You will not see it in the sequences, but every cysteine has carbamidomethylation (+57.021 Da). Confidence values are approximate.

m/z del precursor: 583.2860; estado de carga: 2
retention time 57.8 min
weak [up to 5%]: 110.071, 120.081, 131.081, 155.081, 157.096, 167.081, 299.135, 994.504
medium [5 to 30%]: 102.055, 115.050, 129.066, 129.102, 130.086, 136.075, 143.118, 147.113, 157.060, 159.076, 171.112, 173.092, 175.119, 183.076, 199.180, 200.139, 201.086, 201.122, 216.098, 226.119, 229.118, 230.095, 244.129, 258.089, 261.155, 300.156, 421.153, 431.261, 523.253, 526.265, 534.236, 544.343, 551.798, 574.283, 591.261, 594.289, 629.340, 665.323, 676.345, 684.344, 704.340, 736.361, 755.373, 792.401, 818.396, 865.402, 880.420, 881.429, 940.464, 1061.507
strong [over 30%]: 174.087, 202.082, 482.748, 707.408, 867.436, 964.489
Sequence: NSPCYIGLNK
ID confidence: 99%
Alternative assignments: none in contention
Molecular formula: C50H80N14O16S | Theoretical neutral mass: 1164.5597 Da | Backbone bonds with an ion: 8 of 9 | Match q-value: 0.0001 | Measured neutral mass: 1164.557 Da | Order not fixed by the main ion series: G7-L8
Fragment assignments: y_8²⁺ 482.748, y_8 964.489, a_2 174.087, y_7 867.436, b_2 202.082, y_6 707.408, y_1-H2O 129.102, y_4 431.261, y_5 544.343, int(PC) 258.089, y_1 147.113, y_2 261.155, int(PCY) 421.153, int(IG) 171.112, int(PCYIGL) 704.340, y_1-NH3 130.086, imm Y 136.075, int(PC-CO) 230.095, int(PCYI) 534.236, precursor-H2O²⁺ 574.283, int(PCYIG) 591.261, int(IG-CO) 143.118, y_9²⁺ 526.265, y_2-NH3 244.129, b_3 299.135

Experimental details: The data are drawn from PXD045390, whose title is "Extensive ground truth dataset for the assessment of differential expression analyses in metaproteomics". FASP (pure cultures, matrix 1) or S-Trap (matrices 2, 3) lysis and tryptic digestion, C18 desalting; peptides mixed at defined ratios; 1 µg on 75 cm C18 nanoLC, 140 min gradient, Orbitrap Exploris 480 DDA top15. Protease used: trypsin. MS instrument: Orbitrap Exploris 480 | fragmentation: HCD.